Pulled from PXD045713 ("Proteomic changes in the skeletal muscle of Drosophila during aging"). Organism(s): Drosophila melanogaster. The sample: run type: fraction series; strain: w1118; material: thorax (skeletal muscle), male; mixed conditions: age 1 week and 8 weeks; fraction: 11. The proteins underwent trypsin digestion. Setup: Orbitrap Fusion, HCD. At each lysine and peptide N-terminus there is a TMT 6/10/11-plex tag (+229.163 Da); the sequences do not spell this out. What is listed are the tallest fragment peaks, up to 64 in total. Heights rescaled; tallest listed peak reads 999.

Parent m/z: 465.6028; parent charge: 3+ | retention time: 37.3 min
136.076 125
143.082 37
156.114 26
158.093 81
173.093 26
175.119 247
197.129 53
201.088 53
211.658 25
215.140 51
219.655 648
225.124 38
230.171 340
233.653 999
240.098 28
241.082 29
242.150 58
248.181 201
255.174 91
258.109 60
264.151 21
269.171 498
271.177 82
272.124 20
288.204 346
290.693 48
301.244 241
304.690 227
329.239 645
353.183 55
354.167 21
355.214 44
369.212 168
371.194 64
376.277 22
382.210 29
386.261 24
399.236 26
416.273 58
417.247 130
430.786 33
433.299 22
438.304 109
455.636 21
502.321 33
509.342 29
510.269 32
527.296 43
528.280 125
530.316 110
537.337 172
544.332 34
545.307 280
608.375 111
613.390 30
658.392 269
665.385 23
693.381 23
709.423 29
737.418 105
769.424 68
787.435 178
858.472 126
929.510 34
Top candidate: VHAAELQELR
Certainty: 0.99
Formula: C58[13C]4H104N17[15N]O18; Monoisotopic mass: 1393.7881 Da; Precursor error: -1.1 ppm; Bonds covered: 9 of 9; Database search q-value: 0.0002; From protein: Aluminum tubes, isoform G (alt, Q960Y8); Position in protein: 534-543; Measured neutral mass: 1393.787 Da
Ion assignments:
- 143.082: AA internal
- 158.093: y1-NH3
- 173.093: AE-CO internal
- 175.119: y1
- 201.088: AE internal
- 230.171: intact tag
- 233.653: b2++
- 240.098: QE-H2O internal
- 242.150: LQ internal
- 258.109: QE internal
- 264.151: y4-H2O++
- 269.171: b3++
- 271.177: y2-NH3
- 272.124: AAE internal
- 288.204: y2
- 301.244: a1
- 304.690: b4++
- 329.239: b1
- 353.183: ELQ-H2O internal
- 369.212: b5++
- 371.194: ELQ internal
- 399.236: y3-H2O
- 417.247: y3
- 438.304: a2
- 509.342: a3
- 527.296: y4-H2O
- 528.280: y4-NH3
- 537.337: b3
- 545.307: y4
- 608.375: b4
- 658.392: y5
- 709.423: a5
- 737.418: b5
- 769.424: y6-H2O
- 787.435: y6
- 858.472: y7
- 929.510: y8